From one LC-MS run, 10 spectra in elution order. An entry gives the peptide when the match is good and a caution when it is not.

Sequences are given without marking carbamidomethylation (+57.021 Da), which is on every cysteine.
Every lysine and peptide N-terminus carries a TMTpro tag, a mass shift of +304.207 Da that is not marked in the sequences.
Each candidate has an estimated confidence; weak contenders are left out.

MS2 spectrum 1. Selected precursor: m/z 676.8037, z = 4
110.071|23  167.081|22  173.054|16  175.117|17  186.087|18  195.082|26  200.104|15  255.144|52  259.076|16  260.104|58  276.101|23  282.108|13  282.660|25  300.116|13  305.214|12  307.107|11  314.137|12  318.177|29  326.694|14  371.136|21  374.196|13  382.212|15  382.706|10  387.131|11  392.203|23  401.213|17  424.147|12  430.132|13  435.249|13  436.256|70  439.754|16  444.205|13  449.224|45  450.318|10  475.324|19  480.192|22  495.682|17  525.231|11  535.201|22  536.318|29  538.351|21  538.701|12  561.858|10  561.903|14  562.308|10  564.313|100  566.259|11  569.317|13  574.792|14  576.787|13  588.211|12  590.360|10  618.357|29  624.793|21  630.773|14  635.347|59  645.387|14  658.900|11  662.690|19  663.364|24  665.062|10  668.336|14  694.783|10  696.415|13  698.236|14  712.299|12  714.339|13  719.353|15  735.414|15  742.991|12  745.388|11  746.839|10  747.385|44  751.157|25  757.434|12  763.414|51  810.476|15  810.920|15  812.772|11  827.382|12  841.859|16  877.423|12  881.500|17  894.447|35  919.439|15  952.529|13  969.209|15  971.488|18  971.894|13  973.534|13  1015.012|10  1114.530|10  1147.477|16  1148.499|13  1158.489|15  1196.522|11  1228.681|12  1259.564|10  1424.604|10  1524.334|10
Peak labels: 110.07 is H immonium, 186.09 is internal GGA, 255.14 is y_2, 305.21 is tag ion, 374.20 is y_8 2+, 392.20 is y_3, 436.26 is b_1, 449.22 is y_4, 535.20 is internal QMQM[Oxidation], 536.32 is a_2, 562.31 is y_5, 564.31 is b_2, 635.35 is b_3, 712.30 is y_15 2+, 735.41 is a_4, 745.39 is b_4-H2O, 747.39 is y_8, 763.41 is b_4, 841.86 is y_17 2+, 877.42 is b_5-NH3, 894.45 is b_5, 919.44 is y_10, 1148.50 is y_13
Ranking:
  MQAQMQMQM[Oxidation]QGGDGDGGALGHHV, probability 80%
  MQAQMQM[Oxidation]QMQGGDGDGGALGHHV, probability 20%

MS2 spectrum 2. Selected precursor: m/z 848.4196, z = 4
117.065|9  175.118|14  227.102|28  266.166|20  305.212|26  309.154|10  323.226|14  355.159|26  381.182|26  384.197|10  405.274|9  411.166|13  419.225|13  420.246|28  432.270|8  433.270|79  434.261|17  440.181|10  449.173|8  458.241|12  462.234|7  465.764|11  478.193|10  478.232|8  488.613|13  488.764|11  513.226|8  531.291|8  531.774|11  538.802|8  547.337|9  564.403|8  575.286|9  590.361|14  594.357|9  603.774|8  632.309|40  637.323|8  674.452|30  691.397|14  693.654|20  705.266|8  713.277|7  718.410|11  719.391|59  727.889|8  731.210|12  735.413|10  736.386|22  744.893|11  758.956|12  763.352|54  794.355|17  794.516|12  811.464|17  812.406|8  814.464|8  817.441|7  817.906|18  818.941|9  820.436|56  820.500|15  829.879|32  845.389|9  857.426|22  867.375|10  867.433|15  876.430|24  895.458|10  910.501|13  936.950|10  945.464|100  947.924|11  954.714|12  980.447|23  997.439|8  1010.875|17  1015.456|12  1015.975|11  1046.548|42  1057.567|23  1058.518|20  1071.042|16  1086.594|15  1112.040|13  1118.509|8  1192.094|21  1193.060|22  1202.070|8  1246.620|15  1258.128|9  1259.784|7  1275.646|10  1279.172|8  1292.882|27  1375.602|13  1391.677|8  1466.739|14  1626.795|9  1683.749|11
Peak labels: 175.12 is y_1, 305.21 is tag ion, 355.16 is internal EQP, 405.27 is a_2, 433.27 is b_2, 478.23 is internal PPPGE, 513.23 is internal PEQTG, 575.29 is y_7, 632.31 is y_8, 744.89 is b_13 2+, 763.35 is y_9, 876.43 is y_10, 910.50 is b_7, 936.95 is b_17-NH3 2+, 945.46 is b_17 2+, 1046.55 is y_12, 1058.52 is b_19 2+, 1193.06 is b_22-NH3 2+, 1258.13 is b_23 2+, 1275.65 is y_14
Ranking:
  GAPPPGEPGLSHSGSEQPEQTGLLMGGASGGAR, probability 90%
Formula: C136[13C]7H229N41[15N]2O50S
Monoisotopic mass: 3389.6595 Da
Bonds covered: 11 of 32

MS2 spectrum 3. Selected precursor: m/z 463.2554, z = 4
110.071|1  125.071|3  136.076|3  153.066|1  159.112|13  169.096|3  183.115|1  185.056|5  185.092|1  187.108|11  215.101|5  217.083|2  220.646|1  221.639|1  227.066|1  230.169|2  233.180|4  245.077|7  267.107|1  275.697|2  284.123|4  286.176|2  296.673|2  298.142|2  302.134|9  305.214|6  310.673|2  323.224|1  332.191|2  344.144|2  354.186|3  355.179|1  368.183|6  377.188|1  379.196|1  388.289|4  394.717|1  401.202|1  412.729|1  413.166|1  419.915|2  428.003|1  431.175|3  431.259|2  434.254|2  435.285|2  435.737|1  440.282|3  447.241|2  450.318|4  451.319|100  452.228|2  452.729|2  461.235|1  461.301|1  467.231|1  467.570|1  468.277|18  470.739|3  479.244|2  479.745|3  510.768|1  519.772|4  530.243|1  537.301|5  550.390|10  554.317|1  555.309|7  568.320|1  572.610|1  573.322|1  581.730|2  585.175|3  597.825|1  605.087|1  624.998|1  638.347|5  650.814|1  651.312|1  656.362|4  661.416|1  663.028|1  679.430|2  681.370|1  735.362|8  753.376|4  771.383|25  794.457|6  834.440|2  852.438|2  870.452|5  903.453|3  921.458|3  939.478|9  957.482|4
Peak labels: 136.08 is Y immonium, 159.11 is internal VS-CO, 169.10 is internal VS-H2O, 187.11 is internal VS, 215.10 is internal DV, 217.08 is internal TD, 227.07 is internal DE-H2O, 245.08 is internal DE, 275.70 is y_2 2+, 284.12 is internal DVS-H2O, 286.18 is internal VSV, 302.13 is internal DVS, 305.21 is tag ion, 344.14 is internal VDE, 401.20 is internal DVSV, 431.18 is internal SVDE, 440.28 is a_1, 451.32 is y_1, 468.28 is b_1, 537.30 is b_2-H2O, 550.39 is y_2, 555.31 is b_2, 597.83 is y_8 2+, 638.35 is b_3-H2O, 656.36 is b_3, 661.42 is y_3-H2O, 679.43 is y_3, 753.38 is b_4-H2O, 771.38 is b_4, 794.46 is y_4, 852.44 is b_5-H2O, 870.45 is b_5, 939.48 is b_6-H2O, 957.48 is b_6
Ranking:
  YSTDVSVDEVK, probability 99%
Formula: C69[13C]14H134N14[15N]4O28
Monoisotopic mass: 1848.9966 Da
Bonds covered: 10 of 10

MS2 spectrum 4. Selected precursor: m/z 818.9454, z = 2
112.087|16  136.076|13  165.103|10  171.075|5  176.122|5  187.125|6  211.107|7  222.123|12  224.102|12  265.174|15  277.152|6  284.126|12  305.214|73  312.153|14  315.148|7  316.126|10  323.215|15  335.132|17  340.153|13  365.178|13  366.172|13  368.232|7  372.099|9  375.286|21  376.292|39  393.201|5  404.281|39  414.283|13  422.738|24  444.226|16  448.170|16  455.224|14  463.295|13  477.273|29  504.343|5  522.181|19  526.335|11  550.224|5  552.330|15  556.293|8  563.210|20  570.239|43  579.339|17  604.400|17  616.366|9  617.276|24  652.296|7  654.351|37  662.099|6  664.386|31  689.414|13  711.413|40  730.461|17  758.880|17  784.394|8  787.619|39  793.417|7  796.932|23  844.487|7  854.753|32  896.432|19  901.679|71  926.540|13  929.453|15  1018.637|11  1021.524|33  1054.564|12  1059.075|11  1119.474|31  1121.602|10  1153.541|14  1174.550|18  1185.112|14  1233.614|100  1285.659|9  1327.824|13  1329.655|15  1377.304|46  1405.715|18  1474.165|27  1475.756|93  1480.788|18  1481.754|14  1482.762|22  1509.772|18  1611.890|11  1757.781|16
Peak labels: 112.09 is R-NH3 immonium, 136.08 is Y immonium, 305.21 is tag ion, 376.29 is a_1, 404.28 is b_1, 616.37 is b_3, 664.39 is y_5, 793.42 is y_6, 844.49 is b_5, 1021.52 is y_8, 1054.56 is b_7-H2O, 1233.61 is y_10
Ranking:
  VPDVEEVNLYR, probability 90%
Formula: C67[13C]7H118N16[15N]2O23
Monoisotopic mass: 1635.8793 Da
Bonds covered: 4 of 10

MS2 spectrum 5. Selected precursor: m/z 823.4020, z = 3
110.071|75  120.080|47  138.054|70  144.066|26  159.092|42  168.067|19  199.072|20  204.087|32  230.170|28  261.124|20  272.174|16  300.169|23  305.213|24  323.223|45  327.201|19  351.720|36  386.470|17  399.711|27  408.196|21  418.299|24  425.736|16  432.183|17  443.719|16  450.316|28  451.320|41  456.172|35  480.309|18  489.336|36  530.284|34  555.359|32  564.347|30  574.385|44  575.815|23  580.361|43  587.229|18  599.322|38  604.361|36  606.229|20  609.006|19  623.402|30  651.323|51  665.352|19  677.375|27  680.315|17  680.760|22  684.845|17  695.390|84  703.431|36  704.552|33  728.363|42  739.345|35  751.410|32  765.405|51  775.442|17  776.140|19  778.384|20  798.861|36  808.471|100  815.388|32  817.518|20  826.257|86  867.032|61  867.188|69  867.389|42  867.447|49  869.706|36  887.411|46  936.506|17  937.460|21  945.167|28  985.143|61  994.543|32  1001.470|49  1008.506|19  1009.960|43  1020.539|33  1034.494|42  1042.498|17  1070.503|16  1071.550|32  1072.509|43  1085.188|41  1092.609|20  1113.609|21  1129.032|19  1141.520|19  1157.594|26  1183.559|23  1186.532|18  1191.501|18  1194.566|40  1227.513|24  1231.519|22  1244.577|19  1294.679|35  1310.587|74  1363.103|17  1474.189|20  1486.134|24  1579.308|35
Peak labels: 120.08 is F immonium, 159.09 is W immonium, 305.21 is tag ion, 451.32 is y_1, 580.36 is y_2, 599.32 is b_2, 677.38 is y_3-H2O, 695.39 is y_3, 808.47 is y_4, 815.39 is b_4, 937.46 is b_6-CH4SO, 994.54 is y_5, 1001.47 is b_6, 1072.51 is b_7
Ranking:
  M[Oxidation]FSEADACELWIDEK, probability 98%
Formula: C96[13C]14H168N20[15N]4O35S2
Monoisotopic mass: 2467.1896 Da
Bonds covered: 9 of 14

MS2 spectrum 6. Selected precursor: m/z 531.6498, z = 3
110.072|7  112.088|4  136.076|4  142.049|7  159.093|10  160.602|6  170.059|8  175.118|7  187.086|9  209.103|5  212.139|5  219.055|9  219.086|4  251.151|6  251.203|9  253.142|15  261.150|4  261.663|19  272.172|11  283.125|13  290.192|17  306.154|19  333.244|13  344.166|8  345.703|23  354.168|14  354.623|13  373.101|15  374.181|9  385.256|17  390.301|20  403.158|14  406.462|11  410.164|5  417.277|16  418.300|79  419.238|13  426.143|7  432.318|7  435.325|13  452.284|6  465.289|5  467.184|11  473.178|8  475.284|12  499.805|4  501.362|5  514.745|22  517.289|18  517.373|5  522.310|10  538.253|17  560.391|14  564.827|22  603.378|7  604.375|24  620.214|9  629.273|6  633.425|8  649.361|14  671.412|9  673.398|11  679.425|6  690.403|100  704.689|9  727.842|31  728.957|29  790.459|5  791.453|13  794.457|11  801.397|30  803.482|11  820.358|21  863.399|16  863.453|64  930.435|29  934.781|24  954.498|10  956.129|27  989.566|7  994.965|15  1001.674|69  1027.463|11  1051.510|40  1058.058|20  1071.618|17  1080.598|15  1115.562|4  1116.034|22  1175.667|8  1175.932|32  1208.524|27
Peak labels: 110.07 is H immonium, 112.09 is R-NH3 immonium, 159.09 is W immonium, 175.12 is y_1, 261.66 is y_4 2+, 272.17 is y_2, 306.15 is internal PAH, 345.70 is y_6 2+, 385.26 is y_3, 390.30 is a_1, 418.30 is b_1, 419.24 is internal LPAH, 522.31 is y_4, 604.38 is b_2, 690.40 is y_6, 790.46 is b_3, 803.48 is y_7, 989.57 is y_8, 1071.62 is b_6, 1175.67 is y_9
Ranking:
  LWWLPAHLPR, probability 99%
Formula: C73[13C]7H118N18[15N]2O14
Monoisotopic mass: 1591.9312 Da
Bonds covered: 8 of 9

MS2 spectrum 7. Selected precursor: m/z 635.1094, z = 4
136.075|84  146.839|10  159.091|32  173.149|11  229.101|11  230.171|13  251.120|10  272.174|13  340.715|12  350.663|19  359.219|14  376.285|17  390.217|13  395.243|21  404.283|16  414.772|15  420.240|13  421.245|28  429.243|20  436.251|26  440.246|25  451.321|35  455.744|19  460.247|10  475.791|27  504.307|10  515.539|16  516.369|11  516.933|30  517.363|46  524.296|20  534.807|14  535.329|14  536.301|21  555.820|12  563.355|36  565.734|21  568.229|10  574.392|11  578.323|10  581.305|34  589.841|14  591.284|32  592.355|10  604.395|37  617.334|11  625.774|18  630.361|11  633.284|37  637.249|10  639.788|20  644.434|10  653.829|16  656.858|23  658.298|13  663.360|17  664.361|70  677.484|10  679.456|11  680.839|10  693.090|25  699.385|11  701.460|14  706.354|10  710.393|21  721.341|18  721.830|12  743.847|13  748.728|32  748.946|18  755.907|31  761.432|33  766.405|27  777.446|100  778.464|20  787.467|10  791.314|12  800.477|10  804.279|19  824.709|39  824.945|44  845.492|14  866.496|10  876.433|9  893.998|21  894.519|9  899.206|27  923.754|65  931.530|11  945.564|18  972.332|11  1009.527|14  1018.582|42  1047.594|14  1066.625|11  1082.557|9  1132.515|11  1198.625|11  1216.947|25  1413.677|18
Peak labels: 159.09 is W immonium, 376.29 is a_1, 404.28 is b_1, 451.32 is y_1, 517.36 is b_2, 524.30 is y_5 2+, 604.40 is b_3, 630.36 is y_7 2+, 701.46 is y_3
Ranking:
  VLSMTGVGQTLVWCLHK, probability 90%
Formula: C102[13C]14H191N25[15N]4O29S2
Monoisotopic mass: 2536.4155 Da
Bonds covered: 7 of 16

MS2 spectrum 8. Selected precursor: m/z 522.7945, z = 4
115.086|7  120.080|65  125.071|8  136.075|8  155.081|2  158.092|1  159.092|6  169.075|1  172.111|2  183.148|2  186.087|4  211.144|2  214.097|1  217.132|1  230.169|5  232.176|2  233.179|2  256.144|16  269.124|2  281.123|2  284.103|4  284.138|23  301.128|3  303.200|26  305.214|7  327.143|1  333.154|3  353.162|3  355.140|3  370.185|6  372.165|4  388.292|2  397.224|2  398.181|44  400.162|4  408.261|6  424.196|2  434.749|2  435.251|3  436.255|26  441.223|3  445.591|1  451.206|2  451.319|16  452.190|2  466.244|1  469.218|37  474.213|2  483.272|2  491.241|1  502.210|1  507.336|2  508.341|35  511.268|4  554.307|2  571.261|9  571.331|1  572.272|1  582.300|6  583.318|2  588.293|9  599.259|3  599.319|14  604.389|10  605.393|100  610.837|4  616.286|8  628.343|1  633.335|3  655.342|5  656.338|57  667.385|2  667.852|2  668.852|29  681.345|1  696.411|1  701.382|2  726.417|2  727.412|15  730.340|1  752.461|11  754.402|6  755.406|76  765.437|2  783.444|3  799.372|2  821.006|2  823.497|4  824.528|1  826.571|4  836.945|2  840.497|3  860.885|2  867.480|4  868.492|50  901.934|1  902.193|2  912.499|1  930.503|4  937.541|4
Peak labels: 120.08 is F immonium, 136.08 is Y immonium, 155.08 is internal PG, 158.09 is internal NA-CO, 159.09 is W immonium, 183.15 is internal LP-CO, 186.09 is internal NA, 211.14 is internal LP, 256.14 is internal PW-CO, 284.14 is internal PW, 301.13 is internal WN, 303.20 is y_3 2+, 305.21 is tag ion, 333.15 is internal NAF, 372.17 is internal WNA, 397.22 is internal LPW, 398.18 is internal PWN, 408.26 is a_1, 436.26 is b_1, 451.32 is y_1, 469.22 is internal PWNA, 508.34 is y_2, 511.27 is internal LPWN, 599.32 is b_2, 605.39 is y_3, 610.84 is y_8 2+, 616.29 is internal PWNAF, 628.34 is a_3, 656.34 is b_3, 667.39 is y_9 2+, 727.41 is a_4, 752.46 is y_4, 755.41 is b_4, 823.50 is y_5, 840.50 is a_5, 868.49 is b_5, 937.54 is y_6
Ranking:
  MYGVLPWNAFPGK, probability 99%
Formula: C88[13C]14H152N18[15N]4O22S
Monoisotopic mass: 2087.1523 Da
Bonds covered: 11 of 12

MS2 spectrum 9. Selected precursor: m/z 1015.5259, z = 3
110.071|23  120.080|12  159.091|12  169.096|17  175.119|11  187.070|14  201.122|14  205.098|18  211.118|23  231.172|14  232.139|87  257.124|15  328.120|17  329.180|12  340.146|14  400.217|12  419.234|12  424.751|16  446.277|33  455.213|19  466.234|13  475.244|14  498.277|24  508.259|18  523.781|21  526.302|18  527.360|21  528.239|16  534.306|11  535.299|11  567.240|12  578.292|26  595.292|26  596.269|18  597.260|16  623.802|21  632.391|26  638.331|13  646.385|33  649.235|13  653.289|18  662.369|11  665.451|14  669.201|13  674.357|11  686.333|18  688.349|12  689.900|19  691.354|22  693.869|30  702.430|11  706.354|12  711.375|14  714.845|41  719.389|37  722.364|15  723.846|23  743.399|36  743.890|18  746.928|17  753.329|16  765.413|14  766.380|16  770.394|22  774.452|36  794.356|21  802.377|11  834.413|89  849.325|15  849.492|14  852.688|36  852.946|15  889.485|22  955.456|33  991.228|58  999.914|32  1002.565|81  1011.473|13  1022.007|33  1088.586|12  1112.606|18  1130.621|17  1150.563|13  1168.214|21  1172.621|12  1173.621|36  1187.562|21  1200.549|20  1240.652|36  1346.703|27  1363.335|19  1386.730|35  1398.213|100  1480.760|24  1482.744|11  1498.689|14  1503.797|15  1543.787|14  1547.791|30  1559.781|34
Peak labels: 175.12 is y_1, 232.14 is y_2, 329.18 is internal QLS, 446.28 is y_4, 455.21 is internal LEDP, 646.39 is y_6, 693.87 is y_12 2+, 719.39 is b_4, 743.40 is y_13 2+, 774.45 is y_7, 834.41 is b_5, 889.49 is y_8, 1002.57 is y_9, 1112.61 is y_10-H2O, 1130.62 is y_10, 1240.65 is y_11-H2O, 1386.73 is y_12, 1559.78 is b_12
Ranking:
  DGLEDPLEDTGLVQQQLDQLSTIGR, probability 99%
Formula: C123[13C]7H215N33[15N]2O48
Monoisotopic mass: 3043.5634 Da
Bonds covered: 12 of 24

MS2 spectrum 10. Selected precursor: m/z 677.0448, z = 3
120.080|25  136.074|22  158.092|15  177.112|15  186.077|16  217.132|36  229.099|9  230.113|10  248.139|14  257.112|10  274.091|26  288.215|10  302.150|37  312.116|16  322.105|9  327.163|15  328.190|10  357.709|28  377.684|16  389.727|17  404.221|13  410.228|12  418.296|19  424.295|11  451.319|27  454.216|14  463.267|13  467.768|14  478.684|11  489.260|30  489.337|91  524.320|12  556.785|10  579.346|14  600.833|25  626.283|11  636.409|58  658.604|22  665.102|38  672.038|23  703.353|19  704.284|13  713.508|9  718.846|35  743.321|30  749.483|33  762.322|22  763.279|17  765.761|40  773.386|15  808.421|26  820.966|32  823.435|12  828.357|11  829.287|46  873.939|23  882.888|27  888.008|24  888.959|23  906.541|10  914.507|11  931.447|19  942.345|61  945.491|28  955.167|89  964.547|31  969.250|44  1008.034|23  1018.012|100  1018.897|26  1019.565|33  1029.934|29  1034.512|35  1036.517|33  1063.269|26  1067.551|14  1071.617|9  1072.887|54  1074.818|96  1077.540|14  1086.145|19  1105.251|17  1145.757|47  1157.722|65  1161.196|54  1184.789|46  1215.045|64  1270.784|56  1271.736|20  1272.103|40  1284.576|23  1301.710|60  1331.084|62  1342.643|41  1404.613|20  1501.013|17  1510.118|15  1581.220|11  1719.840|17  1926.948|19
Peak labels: 120.08 is F immonium, 136.07 is Y immonium, 158.09 is y_1-NH3, 418.30 is b_1, 489.26 is y_3, 489.34 is b_2, 636.41 is b_3, 703.35 is y_5, 749.48 is b_4, 1036.52 is y_8
Ranking:
  IAFLPFGYLVDQWR, probability 90%
Formula: C94[13C]7H146N20[15N]2O22
Monoisotopic mass: 2028.1158 Da
Bonds covered: 7 of 13

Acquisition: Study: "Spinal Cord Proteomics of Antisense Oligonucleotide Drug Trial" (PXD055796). The specimen is from Homo sapiens. Experimental condition: run type: fraction series; material: spinal cord tissue; extract: high-pH reversed-phase peptide fraction; fraction: 57. The peptides result from digestion with trypsin. Precursors were fragmented using HCD; instrument: Orbitrap Astral.